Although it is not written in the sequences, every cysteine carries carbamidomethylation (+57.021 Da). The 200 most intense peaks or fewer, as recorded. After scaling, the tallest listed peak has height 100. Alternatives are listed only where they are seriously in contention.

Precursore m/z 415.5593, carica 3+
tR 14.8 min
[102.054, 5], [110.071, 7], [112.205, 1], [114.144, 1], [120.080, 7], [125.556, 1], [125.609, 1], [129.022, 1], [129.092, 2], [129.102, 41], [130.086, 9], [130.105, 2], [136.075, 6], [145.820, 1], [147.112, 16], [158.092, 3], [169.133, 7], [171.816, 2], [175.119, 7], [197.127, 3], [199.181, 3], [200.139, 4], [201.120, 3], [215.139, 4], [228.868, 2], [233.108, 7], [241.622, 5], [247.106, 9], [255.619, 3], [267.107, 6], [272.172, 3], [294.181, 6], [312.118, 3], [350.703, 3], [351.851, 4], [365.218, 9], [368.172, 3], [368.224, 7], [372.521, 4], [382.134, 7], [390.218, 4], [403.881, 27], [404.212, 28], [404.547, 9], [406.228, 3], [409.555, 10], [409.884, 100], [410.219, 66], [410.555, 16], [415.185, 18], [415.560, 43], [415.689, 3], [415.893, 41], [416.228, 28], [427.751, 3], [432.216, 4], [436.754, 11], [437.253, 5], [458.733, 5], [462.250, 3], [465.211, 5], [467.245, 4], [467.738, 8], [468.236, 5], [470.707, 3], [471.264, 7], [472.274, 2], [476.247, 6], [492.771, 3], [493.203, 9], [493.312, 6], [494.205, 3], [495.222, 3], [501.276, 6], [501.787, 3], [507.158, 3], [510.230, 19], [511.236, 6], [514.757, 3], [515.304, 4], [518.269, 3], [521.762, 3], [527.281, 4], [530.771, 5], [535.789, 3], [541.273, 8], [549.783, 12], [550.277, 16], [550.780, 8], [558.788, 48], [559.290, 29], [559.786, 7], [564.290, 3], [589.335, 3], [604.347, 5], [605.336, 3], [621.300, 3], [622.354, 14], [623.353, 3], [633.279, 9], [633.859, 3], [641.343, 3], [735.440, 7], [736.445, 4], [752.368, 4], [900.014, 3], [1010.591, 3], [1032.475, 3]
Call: KDEHLEKAFK - almost certain
Theoretical neutral mass: 1243.6561 Da; Precursor mass error: -0.0 ppm; Matched intensity: 72%; Order not shown by the fragments: none
Peak identities:
* 409.88 = precursor-NH3+++
* 410.22 = precursor-NH3+++ 13C
* 558.79 = y9++
* 415.56 = precursor+++
* 415.89 = precursor+++ 13C
* 129.10 = y1-H2O
* 559.29 = y9++ 13C
* 416.23 = precursor+++ 13C2
* 510.23 = b4
* 550.28 = y9-NH3++
* 147.11 = y1
* 410.56 = precursor-NH3+++ 13C2
* 622.35 = y5
* 549.78 = b9++
* 436.75 = y7++
* 409.56 = precursor-H2O+++
* 493.20 = b4-NH3
* 247.11 = b4-NH3++
* 365.22 = y3
* 130.09 = y1-NH3
* 541.27 = b9-NH3++
* 467.74 = b8-NH3++
* 550.78 = y9-NH3++ 13C
* 368.22 = y6++
* 382.13 = internal DEH
* 110.07 = Imm-H
* 120.08 = Imm-F
* 735.44 = y6
* 476.25 = b8++
* 493.31 = y4
* 294.18 = y2
* 267.11 = internal EH
* 511.24 = b4 13C
* 501.28 = y8++
* 102.05 = Imm-E
* 604.35 = y5-H2O
* 468.24 = b8-NH3++ 13C
* 437.25 = y7++ 13C
* 736.45 = y6 13C
* 432.22 = b7-NH3++
* 200.14 = internal KA
* 467.25 = b8-H2O++
* 368.17 = b6-NH3++
* 255.62 = b4++
* 494.21 = b4-NH3 13C
* 427.75 = y7-H2O++
* 495.22 = internal DEHL
* 623.35 = y5 13C
* 605.34 = y5-NH3
* 130.11 = y1-H2O 13C

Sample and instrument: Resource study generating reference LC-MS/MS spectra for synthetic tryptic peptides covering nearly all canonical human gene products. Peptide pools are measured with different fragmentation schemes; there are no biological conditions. Experimental condition: run type: standard. The fragmentation method was HCD. No biological sample was used; the peptides were synthesised.